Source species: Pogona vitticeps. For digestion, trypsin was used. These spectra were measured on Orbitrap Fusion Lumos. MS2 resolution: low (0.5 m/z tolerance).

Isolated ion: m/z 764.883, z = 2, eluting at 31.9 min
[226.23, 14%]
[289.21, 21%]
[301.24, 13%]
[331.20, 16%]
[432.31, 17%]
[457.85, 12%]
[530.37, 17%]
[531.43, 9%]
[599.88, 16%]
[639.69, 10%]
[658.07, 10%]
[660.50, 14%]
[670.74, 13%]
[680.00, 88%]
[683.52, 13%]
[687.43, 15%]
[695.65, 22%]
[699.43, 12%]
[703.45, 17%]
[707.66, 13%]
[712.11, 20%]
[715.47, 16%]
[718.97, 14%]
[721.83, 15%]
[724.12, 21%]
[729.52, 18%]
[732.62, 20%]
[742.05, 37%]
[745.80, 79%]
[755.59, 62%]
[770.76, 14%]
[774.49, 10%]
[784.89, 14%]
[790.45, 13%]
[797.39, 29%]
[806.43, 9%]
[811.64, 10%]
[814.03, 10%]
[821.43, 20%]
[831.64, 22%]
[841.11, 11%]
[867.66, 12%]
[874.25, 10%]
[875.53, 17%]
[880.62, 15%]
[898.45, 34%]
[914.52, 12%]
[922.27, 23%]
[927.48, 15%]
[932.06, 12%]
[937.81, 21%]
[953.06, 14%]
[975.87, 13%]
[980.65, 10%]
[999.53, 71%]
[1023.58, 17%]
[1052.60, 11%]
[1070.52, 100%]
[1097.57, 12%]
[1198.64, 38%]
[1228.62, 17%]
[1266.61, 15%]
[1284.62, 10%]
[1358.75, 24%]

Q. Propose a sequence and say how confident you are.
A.
#1 AVC[+57.0215]KATTHEVMGPK (99%)

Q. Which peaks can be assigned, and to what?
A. y3 +GPK 301.24 | y4 +M 432.31 | y6 +EV 660.50 | y7 +H 797.39 | y8 +T 898.45 | y9 +T 999.53 | y10 +A 1070.52 | y11 +K 1198.64 | y11++ 599.88 | y12 +C[+57.0215] 1358.75 | y12++ 680.00 | y13++ +V 729.52 | b3 +AVC[+57.0215] 331.20 | b5 +KA 530.37 | b10 1097.57 | b11 +M 1228.62 | y2-H2O 226.23 | y10-H2O 1052.60 | b7-NH3 715.47 | p-H2O++ 755.59

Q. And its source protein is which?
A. Clathrin coat assembly protein AP180 isoform X2 (SNAP91, A0A6J0TLJ6), residues 25 to 38 (other genes whose proteins hold it: 1).

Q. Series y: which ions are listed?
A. y3, y4, y6, y7, y8, y9, y10, y11, y12 and y13.

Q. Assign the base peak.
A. m/z 1070.52 = y10; the last 10 residues (ATTHEVMGPK), charge 1+.

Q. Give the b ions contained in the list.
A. b3, b5, b10 and b11.